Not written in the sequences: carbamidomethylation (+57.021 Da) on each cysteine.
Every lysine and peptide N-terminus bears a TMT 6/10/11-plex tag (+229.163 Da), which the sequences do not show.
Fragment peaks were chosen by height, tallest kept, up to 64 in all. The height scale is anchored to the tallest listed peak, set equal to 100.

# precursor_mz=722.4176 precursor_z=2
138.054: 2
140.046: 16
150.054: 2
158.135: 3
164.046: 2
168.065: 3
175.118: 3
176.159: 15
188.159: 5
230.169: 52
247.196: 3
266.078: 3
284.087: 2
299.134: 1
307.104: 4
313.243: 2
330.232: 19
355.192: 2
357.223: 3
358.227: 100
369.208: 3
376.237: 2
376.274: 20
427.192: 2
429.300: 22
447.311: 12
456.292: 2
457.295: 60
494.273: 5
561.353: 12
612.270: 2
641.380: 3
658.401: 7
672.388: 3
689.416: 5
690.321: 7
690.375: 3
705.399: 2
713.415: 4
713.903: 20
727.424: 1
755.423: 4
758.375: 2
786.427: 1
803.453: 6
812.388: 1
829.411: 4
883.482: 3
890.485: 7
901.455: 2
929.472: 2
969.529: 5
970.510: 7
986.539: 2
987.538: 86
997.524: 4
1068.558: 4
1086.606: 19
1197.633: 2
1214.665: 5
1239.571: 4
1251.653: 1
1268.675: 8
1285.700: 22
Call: QVPSNQNAK
ID confidence: 99%
Error: -2.8 ppm; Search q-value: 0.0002; From protein: Dynein axonemal heavy chain 7 (NEMVEDRAFT_v1g161999, A7RRR2); Location: 268-276; Neutral mass: 1442.821 Da; Order not fixed by the main ion series: none
Interpreted peaks: {"tag ion": 230.17, "int PSN": 299.13, "a1": 330.23, "b1": 358.23, "y1": 376.27, "int PSNQ": 427.19, "a2": 429.30, "y2": 447.31, "b2": 457.30, "y7++": 494.27, "y3": 561.35, "int PSNQNA": 612.27, "b4": 641.38, "y4-NH3": 672.39, "y4": 689.42, "parent-H2O++": 713.42, "parent-NH3++": 713.90, "a5": 727.42, "b5": 755.42, "y5-NH3": 786.43, "y5": 803.45, "b6": 883.48, "y6": 890.49, "y7-H2O": 969.53, "y7-NH3": 970.51, "y7": 987.54, "b7": 997.52, "b8": 1068.56, "y8": 1086.61}

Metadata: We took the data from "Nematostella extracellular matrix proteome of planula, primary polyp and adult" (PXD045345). Species of origin: Nematostella vectensis. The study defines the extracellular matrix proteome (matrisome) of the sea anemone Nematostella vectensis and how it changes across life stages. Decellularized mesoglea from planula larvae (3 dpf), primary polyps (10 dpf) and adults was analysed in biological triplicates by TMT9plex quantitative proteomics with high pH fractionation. The sample: material: decellularized mesoglea (extracellular matrix). The digesting enzyme was trypsin. Measurements were performed with Q Exactive as the instrument.